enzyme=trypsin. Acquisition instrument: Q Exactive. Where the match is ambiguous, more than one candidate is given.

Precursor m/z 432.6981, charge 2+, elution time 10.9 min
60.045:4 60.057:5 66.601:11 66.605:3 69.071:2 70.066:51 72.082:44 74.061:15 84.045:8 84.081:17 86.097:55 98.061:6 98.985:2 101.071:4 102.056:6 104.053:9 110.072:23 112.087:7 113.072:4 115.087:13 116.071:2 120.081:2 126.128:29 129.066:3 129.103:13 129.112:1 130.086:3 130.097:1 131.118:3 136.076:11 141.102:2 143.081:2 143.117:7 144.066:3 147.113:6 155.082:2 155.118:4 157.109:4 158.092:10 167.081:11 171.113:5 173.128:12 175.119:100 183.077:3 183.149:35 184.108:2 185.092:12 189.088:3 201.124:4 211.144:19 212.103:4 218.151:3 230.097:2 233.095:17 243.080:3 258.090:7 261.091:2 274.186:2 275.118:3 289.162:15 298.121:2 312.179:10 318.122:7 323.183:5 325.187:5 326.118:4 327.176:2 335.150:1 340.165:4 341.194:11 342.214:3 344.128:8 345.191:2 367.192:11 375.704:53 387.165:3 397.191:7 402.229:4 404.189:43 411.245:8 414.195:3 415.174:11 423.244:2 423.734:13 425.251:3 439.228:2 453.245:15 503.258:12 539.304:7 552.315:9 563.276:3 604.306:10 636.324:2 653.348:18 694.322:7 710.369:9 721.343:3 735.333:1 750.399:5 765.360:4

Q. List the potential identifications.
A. EMTVN(+0.98)GGR [almost certain]

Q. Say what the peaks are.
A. immonium V = 72.082, immonium T = 74.061, immonium E-H2O = 84.045, a1 = 102.056, immonium M = 104.053, immonium R-NH3 = 112.087, immonium R = 129.112, y1-H2O = 157.109, y1-NH3 = 158.092, y1 = 175.119, a2 = 233.095, b2-H2O = 243.080, b2 = 261.091, y3 = 289.162, b3-H2O = 344.128, y4-NH3 = 387.165, y4 = 404.189, y5 = 503.258, y6 = 604.306

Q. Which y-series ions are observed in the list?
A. y1, y3, y4, y5 and y6.

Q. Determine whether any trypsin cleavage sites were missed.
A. None were missed.

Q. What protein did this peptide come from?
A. Polyribonucleotide nucleotidyltransferase (pnp, Q1DAM1), residues 308 to 315.